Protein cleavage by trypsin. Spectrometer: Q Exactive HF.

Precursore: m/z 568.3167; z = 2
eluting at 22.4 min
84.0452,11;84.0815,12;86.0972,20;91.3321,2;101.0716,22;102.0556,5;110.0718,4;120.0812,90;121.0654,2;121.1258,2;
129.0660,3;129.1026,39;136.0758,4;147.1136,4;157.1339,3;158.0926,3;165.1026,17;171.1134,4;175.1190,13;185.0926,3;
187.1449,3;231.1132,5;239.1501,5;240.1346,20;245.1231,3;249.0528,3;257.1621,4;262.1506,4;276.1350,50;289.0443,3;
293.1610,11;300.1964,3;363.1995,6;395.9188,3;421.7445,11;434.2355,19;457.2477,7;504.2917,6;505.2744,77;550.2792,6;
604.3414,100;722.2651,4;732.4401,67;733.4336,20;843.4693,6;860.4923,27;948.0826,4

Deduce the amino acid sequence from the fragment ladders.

Precursor m/z 568.3167, charge 2+, neutral mass 1134.619 Da.

y ions in order from the C-terminus, measured from water plus a proton (19.018):
y1 175.1190: +156.1012 = R
y2 262.1506: +87.0316 = S
y3 363.1995: +101.0489 = T
y4 434.2355: +71.0360 = A
y5 505.2744: +71.0389 = A
y6 604.3414: +99.0670 = V
y7 732.4401: +128.0987 = K
y8 860.4923: +128.0522 = Q
From the final y ion to the whole peptide (MH+): 275.13 = tentatively F + Q, or K + M(+15.99), order unknown

b series, N-terminal end first, starting from the mass of a proton (1.007):
b(n) 129.0660: +128.0587 = tentatively Q, or A + G, order unknown
b(n) 276.1350: +147.0690 = F

Together the steps give <128.0587>FQKVAATSR, with each open stretch written as its mass.

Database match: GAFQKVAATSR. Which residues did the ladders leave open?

128.0587 = GA (calculated 128.059)
The peptide's calculated mass is 1134.615 Da.

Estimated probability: 99%
Ions assigned: 84.0452 imm(Q-NH3), 84.0815 imm(K-NH3), 101.0716 a2, 120.0812 imm(F), 129.0660 b2, 158.0926 y1-NH3, 171.1134 int. VA, 175.1190 y1, 245.1231 y2-NH3, 257.1621 int. QK, 262.1506 y2, 276.1350 b3, 363.1995 y3, 421.7445 y8-H2O^2, 434.2355 y4, 504.2917 y9^2, 505.2744 y5, 604.3414 y6, 732.4401 y7, 843.4693 y8-NH3, 860.4923 y8